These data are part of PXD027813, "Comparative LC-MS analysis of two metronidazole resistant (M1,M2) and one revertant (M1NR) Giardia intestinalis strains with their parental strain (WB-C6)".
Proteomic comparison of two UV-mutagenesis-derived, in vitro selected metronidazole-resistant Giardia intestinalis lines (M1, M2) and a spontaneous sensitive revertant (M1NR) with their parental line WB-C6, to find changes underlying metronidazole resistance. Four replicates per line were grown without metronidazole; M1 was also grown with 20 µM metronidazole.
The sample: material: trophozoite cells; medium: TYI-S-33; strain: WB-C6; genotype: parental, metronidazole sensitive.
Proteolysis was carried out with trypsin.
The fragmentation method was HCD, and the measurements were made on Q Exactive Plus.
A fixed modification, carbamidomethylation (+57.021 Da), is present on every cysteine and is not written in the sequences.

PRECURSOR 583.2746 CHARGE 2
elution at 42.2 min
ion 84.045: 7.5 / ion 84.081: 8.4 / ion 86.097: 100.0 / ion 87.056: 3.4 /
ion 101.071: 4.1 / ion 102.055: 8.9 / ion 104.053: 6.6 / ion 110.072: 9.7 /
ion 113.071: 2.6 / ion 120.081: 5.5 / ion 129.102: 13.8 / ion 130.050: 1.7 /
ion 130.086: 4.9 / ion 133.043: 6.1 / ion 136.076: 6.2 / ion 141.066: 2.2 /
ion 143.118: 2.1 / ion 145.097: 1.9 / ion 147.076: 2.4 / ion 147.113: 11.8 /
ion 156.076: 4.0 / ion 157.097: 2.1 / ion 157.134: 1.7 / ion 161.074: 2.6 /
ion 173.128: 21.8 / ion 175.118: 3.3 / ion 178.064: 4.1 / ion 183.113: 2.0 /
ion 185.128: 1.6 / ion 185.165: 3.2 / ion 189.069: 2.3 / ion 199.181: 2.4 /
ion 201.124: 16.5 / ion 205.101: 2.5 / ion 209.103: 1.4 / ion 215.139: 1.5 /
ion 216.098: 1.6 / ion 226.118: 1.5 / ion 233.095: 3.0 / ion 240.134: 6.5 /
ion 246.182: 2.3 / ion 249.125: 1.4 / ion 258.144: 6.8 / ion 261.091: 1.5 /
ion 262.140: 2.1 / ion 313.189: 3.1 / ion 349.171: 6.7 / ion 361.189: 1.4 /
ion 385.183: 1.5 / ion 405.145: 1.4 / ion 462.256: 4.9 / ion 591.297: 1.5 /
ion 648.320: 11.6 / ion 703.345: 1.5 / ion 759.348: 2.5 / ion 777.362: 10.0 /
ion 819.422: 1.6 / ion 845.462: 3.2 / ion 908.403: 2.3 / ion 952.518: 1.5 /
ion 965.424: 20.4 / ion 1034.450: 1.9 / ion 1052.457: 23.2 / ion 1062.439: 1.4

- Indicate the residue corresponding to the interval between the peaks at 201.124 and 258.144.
  Gap: 57.020 | Match: glycine (G) | Residue mass: 57.021

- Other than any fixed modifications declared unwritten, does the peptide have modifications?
  Modifications to report: none.

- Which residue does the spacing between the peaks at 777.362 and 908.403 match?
  Here the gap is 131.041, a match for methionine (M) with its residue mass of 131.040.

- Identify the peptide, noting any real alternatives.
  * ISGMEGELSDK - secure, 99%

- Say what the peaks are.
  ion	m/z
imm L/I	86.10
y10	1052.46
a2	173.13
y9	965.42
b2	201.12
y1-H2O	129.10
y1	147.11
y6	648.32
y7	777.36
imm E	102.06
imm K-NH3	84.08
imm E-H2O	84.05
b3	258.14
y3	349.17
imm M	104.05
b3-H2O	240.13
y1-NH3	130.09
y4	462.26
int ME-CO	233.10
int GM-CO	161.07
y7-H2O	759.35
y8	908.40
int GM	189.07
y2	262.14
b2-H2O	183.11
y10-H2O	1034.45
int ME	261.09
y5	591.30
int SGME	405.15

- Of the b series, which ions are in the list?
  b2 and b3.

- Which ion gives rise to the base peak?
  Peak m/z 86.097 -> imm L/I: the immonium ion of leucine or isoleucine.

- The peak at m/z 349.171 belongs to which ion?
  Assignment for m/z 349.171: y3, i.e. the last 3 residues (SDK), charge 1+.